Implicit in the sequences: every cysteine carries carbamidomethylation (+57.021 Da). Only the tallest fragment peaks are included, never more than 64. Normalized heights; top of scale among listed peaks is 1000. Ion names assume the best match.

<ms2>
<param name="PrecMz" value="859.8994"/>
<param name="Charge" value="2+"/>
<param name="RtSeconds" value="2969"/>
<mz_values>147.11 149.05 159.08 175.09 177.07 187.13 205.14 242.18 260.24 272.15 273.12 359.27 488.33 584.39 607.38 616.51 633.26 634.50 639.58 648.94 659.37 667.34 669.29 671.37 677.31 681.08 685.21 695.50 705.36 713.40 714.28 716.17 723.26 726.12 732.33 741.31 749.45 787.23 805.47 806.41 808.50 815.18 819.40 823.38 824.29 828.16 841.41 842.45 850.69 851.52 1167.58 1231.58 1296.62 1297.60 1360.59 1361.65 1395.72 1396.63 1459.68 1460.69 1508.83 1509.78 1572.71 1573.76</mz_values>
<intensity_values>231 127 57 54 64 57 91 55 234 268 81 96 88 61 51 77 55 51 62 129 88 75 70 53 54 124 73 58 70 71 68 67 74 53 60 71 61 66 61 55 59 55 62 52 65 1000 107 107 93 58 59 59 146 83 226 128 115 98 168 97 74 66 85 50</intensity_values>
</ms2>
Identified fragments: y1 at 147.11; y2 at 260.24; y3 at 359.27; y4 at 488.33; b2 at 205.14; b8 at 824.29; b11 at 1231.58; b12 at 1360.59; b12²⁺ at 681.08; b13 at 1459.68; b14 at 1572.71; y2-H2O at 242.18; y10-NH3 at 1296.62; y12-H2O²⁺ at 705.36; b2-H2O at 187.13; a2 at 177.07; precursor-H2O²⁺ at 850.69; y10-NH3 M+1 at 1297.60; b12 M+1 at 1361.65; b13 M+1 at 1460.69; b14 M+1 at 1573.76
Proposed sequence: GFSGGM[Oxidation]RDMFEEVLK - about even, 60%; alternatively GFSGGMRDM[Oxidation]FEEVLK - less likely, 35%
Protein: Acetyl-CoA carboxylase, putative (Tb08.10K10.720, Q57YR7) | Location: 1900-1914 | Measured neutral mass: 1717.784 Da

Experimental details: Sample source (organism): Trypanosoma brucei. Sample details: strain: procyclic form 29-13; material: mitochondrial extract; extract: streptavidin pulldown of biotinylated proteins; genotype: parental (no TurboID). Proteins were cut into peptides with trypsin. The spectra come from Orbitrap Fusion Lumos, and fragmentation was by HCD. Expect fragment mass errors of up to 0.5 m/z.